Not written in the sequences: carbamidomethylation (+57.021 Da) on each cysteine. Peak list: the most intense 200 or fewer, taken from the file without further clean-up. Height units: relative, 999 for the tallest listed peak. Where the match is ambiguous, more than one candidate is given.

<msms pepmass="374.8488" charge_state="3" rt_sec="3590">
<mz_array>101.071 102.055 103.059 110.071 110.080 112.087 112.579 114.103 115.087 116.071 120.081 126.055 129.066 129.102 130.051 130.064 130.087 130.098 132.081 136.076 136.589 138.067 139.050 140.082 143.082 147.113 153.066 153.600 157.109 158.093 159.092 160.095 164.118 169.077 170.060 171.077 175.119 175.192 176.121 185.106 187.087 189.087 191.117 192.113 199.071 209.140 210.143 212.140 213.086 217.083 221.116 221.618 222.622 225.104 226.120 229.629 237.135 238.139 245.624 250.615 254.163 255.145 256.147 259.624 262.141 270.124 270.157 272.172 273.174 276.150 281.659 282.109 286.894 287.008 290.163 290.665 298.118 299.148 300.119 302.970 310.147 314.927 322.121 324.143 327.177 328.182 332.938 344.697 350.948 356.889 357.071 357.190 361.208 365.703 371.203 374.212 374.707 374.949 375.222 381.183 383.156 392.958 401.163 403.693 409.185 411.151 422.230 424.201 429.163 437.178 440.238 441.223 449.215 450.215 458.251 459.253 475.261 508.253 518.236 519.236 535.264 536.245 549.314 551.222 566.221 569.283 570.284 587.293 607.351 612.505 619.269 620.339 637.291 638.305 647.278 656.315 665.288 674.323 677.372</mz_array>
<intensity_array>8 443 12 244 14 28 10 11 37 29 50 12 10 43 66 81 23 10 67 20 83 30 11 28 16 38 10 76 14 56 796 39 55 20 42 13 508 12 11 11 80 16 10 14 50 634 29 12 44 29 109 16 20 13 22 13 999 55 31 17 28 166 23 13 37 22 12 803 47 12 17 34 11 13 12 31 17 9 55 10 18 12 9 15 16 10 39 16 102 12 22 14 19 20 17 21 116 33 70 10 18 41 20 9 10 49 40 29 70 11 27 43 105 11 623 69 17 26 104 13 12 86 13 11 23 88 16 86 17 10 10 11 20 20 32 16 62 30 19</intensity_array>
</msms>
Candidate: HVPDSEWPR
Chance of being right: 99%
PTMs: none | Chemical formula: C50H71N15O15 | Calculated monoisotopic mass: 1121.5254 Da | Error: -0.7 ppm | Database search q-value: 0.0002 | From protein: Cytochrome c oxidase subunit 13, mitochondrial (COX13, P32799) | Measured neutral mass: 1121.525 Da
Peak labels: imm E (102.055), imm E 13C (103.059), imm H (110.071), imm R-17 (112.087), y2^2 (136.589), y1-18 (157.109), y1-17 (158.093), imm W (159.092), imm W 13C (160.095), y1 (175.119), y1 13C (176.121), int(SE-28) (189.087), int(SE-18) (199.071), a2 (209.140), a2 13C (210.143), int(PD) (213.086), int(SE) (217.083), y3-17^2 (221.116), y3-17^2 13C (221.618), y3^2 (229.629), b2 (237.135), b2 13C (238.139), y2-18 (254.163), y2-17 (255.145), y2-17 13C (256.147), b5-18^2 (259.624), y2 (272.172), y2 13C (273.174), int(PDS-18) (282.109), int(PDS) (300.119), b6-18^2 (324.143), int(PDSE) (429.163), y3-18 (440.238), y3-17 (441.223), b4 (449.215), b4 13C (450.215), y3 (458.251), y3 13C (459.253), a5 (508.253), b5-18 (518.236), b5-18 13C (519.236), b5 (536.245), y4-18 (569.283), y4-18 13C (570.284), y4 (587.293), a6 (637.291), b6-18 (647.278), y5-18 (656.315), b6 (665.288), y5 (674.323)

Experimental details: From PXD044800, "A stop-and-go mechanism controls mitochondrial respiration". The biological material was derived from Saccharomyces cerevisiae. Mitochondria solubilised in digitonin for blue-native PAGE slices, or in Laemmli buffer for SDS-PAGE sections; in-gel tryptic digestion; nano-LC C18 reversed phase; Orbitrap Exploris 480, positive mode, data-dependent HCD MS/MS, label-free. The sample: material: mitochondria. Digestion enzyme: trypsin. MS instrument: Orbitrap Exploris 480.